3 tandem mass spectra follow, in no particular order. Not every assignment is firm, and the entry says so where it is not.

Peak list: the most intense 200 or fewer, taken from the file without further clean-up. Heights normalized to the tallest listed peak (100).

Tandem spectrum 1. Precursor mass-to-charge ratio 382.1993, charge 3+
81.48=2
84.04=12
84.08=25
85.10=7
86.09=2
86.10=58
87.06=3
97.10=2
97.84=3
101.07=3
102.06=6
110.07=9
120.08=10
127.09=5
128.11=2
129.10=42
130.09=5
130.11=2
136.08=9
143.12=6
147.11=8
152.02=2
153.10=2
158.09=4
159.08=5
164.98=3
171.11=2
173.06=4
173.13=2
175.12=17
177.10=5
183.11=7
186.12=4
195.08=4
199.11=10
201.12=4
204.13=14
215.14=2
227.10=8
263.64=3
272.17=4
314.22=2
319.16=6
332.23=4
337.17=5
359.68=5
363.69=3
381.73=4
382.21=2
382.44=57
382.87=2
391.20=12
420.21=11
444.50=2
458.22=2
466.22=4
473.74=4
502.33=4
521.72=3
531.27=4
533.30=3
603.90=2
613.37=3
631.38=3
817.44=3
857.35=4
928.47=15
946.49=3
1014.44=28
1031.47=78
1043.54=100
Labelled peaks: immonium E-H2O (84.04), immonium K-NH3 (84.08), immonium L/I (86.10), immonium E (102.06), y_1-H2O (129.10), y_1-NH3 (130.09), y_1-H2O+i (130.11), y_1 (147.11), a_2 (171.11), y_2-H2O (186.12), b_2 (199.11), y_2 (204.13), y_3-H2O (314.22), y_3 (332.23), y_8^2 (473.74), y_5 (502.33), y_6-H2O (613.37), y_6 (631.38), y_7 (817.44), y_8-H2O (928.47), y_8 (946.49), y_9 (1043.54)
Candidate: TPEE(+57.02)EGLKGK (0.70); else something unlisted (0.30)

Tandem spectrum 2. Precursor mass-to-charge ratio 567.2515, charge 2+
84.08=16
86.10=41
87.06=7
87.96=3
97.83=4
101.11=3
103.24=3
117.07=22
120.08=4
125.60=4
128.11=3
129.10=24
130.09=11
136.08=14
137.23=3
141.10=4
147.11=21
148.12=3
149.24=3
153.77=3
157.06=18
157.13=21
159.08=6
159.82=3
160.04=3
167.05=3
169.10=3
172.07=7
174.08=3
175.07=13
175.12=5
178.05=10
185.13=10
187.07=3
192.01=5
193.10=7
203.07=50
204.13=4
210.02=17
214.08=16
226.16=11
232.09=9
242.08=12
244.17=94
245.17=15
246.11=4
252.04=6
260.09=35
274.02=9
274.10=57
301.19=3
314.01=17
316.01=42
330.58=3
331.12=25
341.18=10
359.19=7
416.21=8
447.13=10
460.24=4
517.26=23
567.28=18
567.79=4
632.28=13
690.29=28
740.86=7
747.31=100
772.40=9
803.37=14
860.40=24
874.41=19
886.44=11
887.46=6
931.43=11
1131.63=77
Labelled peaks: immonium K-NH3 (84.08), immonium L/I (86.10), immonium K (101.11), y_1-H2O (129.10), y_1-NH3 (130.09), y_1 (147.11), y_1+i (148.12), internal-AI-CO (157.13), internal-DA-CO (159.08), a_2 (175.07), internal-AI (185.13), internal-DA (187.07), b_2 (203.07), y_2-H2O (226.16), y_2 (244.17), y_2+i (245.17), a_3 (246.11), b_3 (274.10), y_3-H2O (341.18), y_3 (359.19), y_4 (460.24), y_5 (632.28), y_6 (747.31), y_7 (860.40), y_8 (931.43)
Candidate: SDAIDD(+57.02)TDPK (0.35); else SDAIDDTD(+57.02)PK (0.35); else something unlisted (0.30)

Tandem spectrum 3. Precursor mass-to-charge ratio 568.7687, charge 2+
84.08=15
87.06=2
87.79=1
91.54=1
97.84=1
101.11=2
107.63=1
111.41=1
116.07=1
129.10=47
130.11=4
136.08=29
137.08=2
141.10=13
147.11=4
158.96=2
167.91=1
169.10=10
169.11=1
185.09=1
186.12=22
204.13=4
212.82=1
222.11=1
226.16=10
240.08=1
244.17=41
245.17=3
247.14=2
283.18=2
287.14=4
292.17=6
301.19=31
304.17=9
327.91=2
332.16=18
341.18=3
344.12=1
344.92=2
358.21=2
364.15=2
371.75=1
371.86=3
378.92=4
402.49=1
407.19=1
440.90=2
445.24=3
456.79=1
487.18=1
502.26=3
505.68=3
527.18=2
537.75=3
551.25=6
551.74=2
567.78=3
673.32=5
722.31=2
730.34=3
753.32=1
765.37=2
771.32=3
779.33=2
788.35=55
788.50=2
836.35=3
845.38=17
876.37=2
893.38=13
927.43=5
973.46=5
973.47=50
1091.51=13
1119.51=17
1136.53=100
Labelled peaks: immonium K-NH3 (84.08), immonium N (87.06), immonium K (101.11), y_1-H2O (129.10), y_1-H2O+i (130.11), immonium Y (136.08), immonium Y+i (137.08), y_1 (147.11), y_2-H2O (226.16), y_2 (244.17), y_2+i (245.17), b_2-NH3 (332.16), y_3-NH3 (341.18), internal-DNN (344.12), y_3 (358.21), y_4 (445.24), y_6 (673.32), y_7-NH3 (771.32), b_6 (779.33), y_7 (788.35), b_7 (893.38), y_8 (973.47), p (1136.53)
Candidate: YK(+57.02)DNNSNPK (0.40); else YKD(+57.02)NNSNPK (0.25); else (+57.02)-YKDNNSNPK (0.05); else something unlisted (0.30)

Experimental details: Origin (species): Flavobacterium johnsoniae. Digestion was done with trypsin. Instrument used: Q Exactive Plus. Note that fragments of known charge are reported as if singly charged.